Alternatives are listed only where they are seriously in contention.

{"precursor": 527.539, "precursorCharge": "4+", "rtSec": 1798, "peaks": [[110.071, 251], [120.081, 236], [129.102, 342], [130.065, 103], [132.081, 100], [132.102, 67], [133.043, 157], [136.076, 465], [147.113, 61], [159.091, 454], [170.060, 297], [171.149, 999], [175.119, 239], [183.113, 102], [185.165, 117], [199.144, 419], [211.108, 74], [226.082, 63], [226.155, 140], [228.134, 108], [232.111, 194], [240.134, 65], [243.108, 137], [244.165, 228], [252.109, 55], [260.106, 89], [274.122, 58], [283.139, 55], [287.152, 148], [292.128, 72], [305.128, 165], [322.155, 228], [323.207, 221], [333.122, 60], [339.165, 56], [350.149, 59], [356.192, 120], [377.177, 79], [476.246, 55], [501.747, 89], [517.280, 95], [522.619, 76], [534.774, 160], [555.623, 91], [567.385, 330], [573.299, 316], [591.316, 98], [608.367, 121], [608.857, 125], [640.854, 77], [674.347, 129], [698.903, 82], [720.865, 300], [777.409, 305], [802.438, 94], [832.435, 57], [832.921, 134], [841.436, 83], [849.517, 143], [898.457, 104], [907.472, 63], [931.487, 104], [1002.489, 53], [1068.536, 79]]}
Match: VVLNQLC[Carbamidomethyl]VLHEKTPVSDR
Estimated confidence: 99%
Chemical formula: C91H155N27O28S; Share of listed intensity explained: 50%; From protein: Albumin (ALB, P02768); Precursor neutral mass: 2106.127 Da
Annotated peaks: 110.071 immonium H; 133.043 immonium C(cam); 171.149 a2; 175.119 y1; 199.144 b2; 228.134 int. LN; 232.111 int. C[Carbamidomethyl]V-CO; 243.108 int. NQ; 260.106 int. C[Carbamidomethyl]V; 274.122 int. LC[Carbamidomethyl]; 287.152 y5++; 356.192 int. LNQ; 377.177 y3; 476.246 y4; 534.774 y9++; 573.299 y5; 591.316 y10++; 640.854 y11++; 674.347 y6; 720.865 y12++; 777.409 y13++; 802.438 y7; 832.435 y14-H2O++; 832.921 y14-NH3++; 841.436 y14++; 898.457 y15++; 931.487 y8; 1068.536 y9

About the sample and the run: The biological material was derived from Homo sapiens. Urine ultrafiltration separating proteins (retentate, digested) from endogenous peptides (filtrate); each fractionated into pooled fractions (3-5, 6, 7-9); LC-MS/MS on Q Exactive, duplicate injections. Sample conditions: material: urine; clinical group: healthy; extract: protein fraction (ultrafiltration retentate, digested); fraction: fraction 7-9; method: LC-MS/MS, Q Exactive. The fragments were produced by HCD.